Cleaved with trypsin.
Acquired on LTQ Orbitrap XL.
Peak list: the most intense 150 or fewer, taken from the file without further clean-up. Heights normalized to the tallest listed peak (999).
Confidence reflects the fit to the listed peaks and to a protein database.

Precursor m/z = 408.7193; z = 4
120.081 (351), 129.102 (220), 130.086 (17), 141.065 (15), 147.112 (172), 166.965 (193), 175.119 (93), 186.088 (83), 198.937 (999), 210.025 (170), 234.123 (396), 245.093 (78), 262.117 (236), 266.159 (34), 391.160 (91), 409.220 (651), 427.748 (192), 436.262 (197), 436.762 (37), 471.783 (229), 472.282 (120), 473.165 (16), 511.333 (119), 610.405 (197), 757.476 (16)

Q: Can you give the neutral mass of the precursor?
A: 1630.848 Da, obtained as 4 × (m/z − 1.00728).

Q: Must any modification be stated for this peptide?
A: Modifications to report: none.

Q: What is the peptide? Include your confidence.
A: NFEADLANFVHKVK [very high]

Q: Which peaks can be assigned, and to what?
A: [(147.11, "y1"), (511.33, "y4"), (610.41, "y5"), (757.48, "y6"), (436.26, "y7^2+"), (471.78, "y8^2+"), (262.12, "b2"), (391.16, "b3"), (129.10, "y1-18"), (130.09, "y1-17"), (427.75, "y7-17^2+"), (245.09, "b2-17"), (234.12, "a2"), (186.09, "internal-AN"), (266.16, "internal-HK"), (120.08, "F immonium"), (436.76, "y7^2+ isotope"), (472.28, "y8^2+ isotope")]